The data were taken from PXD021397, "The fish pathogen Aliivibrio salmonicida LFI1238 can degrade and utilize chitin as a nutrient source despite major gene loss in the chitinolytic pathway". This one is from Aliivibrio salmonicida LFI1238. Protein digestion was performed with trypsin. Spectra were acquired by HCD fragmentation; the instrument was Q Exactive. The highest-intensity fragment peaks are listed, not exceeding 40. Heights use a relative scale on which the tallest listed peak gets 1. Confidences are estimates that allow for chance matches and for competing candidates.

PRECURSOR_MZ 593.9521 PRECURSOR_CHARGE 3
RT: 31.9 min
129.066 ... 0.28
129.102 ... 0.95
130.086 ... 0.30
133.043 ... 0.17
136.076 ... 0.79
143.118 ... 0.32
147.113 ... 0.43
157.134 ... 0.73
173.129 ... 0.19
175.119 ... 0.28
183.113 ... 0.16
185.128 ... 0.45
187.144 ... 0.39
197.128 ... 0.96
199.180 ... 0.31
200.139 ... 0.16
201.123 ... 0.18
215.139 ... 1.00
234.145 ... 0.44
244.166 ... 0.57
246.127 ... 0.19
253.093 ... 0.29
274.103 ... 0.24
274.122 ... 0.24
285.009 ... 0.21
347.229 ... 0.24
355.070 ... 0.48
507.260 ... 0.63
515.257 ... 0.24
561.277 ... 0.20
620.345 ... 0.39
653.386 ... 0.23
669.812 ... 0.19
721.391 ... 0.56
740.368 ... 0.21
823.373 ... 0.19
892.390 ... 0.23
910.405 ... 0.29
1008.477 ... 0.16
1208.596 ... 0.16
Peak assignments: 147.113 -> y1 | 234.145 -> y2 | 347.229 -> y3 | 507.260 -> y4 | 620.345 -> y5 | 721.391 -> y6 | 669.812 -> y11^2 | 129.102 -> y1-18 | 130.086 -> y1-17 | 561.277 -> b5-18 | 823.373 -> b7-18 | 910.405 -> b8-18 | 215.139 -> a2 | 133.043 -> imm(C(cam))
Peptide call: EIAQHFDSMTIC[Carbamidomethyl]LSK
Confidence: almost certain, 99%
Modified residues: carbamidomethylation on C12 | Formula: C76H122N20O25S2 | Calculated mass: 1778.8331 Da | Precursor mass error: +0.7 ppm | Matched intensity: 41% | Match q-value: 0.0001 | Organism: Aliivibrio salmonicida | Order not fixed by the main ion series: E1-Q4, H5-M9